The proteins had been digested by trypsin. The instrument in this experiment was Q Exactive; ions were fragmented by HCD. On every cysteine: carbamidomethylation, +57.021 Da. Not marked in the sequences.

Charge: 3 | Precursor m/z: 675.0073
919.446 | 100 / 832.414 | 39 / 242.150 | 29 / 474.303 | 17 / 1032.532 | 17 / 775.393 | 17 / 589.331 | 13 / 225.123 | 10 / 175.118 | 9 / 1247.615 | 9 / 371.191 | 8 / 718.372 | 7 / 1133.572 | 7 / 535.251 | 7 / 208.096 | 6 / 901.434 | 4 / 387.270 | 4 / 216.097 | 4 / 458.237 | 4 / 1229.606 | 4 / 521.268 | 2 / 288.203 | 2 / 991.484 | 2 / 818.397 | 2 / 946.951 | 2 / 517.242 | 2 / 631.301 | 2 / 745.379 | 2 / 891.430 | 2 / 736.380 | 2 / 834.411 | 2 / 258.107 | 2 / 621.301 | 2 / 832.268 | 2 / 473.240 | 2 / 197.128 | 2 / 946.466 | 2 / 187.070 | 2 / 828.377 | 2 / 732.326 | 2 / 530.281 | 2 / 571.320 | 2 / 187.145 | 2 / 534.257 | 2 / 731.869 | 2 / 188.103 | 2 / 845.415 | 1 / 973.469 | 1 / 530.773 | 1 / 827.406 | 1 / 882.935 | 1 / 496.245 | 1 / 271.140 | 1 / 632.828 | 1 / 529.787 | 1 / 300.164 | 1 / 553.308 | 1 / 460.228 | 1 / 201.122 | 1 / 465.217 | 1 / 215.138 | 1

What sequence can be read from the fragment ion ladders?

Since the precursor at m/z 675.0073 has charge 3+, its neutral mass is 2022.000 Da.

In the y series, reading runs from the C-terminus and begins at water plus a proton (19.018):
y1 175.118: +156.100 = R
y2 288.203: +113.085 = L/I
y3 387.270: +99.067 = V
y4 474.303: +87.033 = S
y5 589.331: +115.028 = D
y6 718.372: +129.041 = E
y7 775.393: +57.021 = G
y8 832.414: +57.021 = G
y9 919.446: +87.032 = S
y10 1032.532: +113.086 = L/I
y11 1133.572: +101.040 = T
y12 1247.615: +114.043 = N
MH+ minus the last y ion: 775.39 = an open gap

b ladder (N-terminus first), start = proton (1.007):
b2 242.150: +241.143 = possibly L/I + Q (order not shown)
b3 371.191: +129.041 = E
b4 534.257: +163.066 = Y
b ion 991.484: +457.227 = an open gap

Given the precursor mass, the b ion at 534.257 and the y ion at 1247.615 break bonds that are 242.14 apart: possibly E + L/I, or K + N (order not shown)

Together the steps give {241.143}EY{242.14}NTLSGGEDSVLR, with each open stretch written as its mass. Mass does not tell L from I, so L stands for either.

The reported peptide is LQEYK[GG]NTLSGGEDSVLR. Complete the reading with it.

LQ weighs 241.143, for the gap of 241.143.
K[GG] weighs 242.138, for the gap of 242.14.
The peptide's calculated mass is 2022.002 Da.

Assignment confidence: 99%
Assignments: y1 = 175.12; int(GE) = 187.07; int(TL-28) = 187.15; int(NT-28) = 188.10; int(TL-18) = 197.13; int(LS) = 201.12; int(TL) = 215.14; int(NT) = 216.10; b2-17 = 225.12; b2 = 242.15; int(QE) = 258.11; y2 = 288.20; b3 = 371.19; y3 = 387.27; int(K[GG]NT) = 458.24; y9^2+ = 460.23; y4 = 474.30; b7^2+ = 496.25; int(EYK[GG]-18) = 517.24; b4 = 534.26; int(EYK[GG]) = 535.25; y5-18 = 571.32; y5 = 589.33; int(YK[GG]NT) = 621.30; y6 = 718.37; y13-18^2+ = 736.38; y13^2+ = 745.38; y7 = 775.39; y14-17^2+ = 818.40; y8 = 832.41; y15^2+ = 891.43; y9-18 = 901.43; y9 = 919.45; y16-18^2+ = 946.47; y16-17^2+ = 946.95; b7-18 = 973.47; b7 = 991.48; y10 = 1032.53; y11 = 1133.57; y12-18 = 1229.61; y12 = 1247.62